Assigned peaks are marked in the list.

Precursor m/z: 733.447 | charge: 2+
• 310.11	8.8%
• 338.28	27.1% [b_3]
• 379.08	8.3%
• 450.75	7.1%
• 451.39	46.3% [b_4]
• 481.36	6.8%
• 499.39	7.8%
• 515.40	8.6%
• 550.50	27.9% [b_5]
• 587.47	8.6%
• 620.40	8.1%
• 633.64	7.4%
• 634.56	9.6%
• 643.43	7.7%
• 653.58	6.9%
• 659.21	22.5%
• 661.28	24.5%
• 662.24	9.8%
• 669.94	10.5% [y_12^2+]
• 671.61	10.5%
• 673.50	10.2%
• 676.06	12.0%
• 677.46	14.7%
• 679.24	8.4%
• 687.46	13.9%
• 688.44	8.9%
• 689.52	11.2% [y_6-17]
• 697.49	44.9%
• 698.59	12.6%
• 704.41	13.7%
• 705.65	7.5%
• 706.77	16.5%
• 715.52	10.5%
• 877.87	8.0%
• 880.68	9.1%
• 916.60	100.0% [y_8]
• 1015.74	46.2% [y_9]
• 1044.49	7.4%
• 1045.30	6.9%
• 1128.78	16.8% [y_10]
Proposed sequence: [+27.9949]-VPIIVPIMMLAIK, toss-up, 40%
Neutral mass: 1464.879 Da

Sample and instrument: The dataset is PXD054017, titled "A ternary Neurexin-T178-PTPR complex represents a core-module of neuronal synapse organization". Species listed for the study: Mus musculus and Rattus norvegicus. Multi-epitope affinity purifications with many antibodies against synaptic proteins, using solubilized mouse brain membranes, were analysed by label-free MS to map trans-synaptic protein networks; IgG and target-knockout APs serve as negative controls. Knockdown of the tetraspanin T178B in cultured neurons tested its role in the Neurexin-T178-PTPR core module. Experimental condition: material: brain membrane fraction; treatment: affinity purification with anti-NLGN2; method: Orbitrap Elite, CID top10. enzyme=trypsin. The fragment scans are low resolution (about ±0.5 m/z).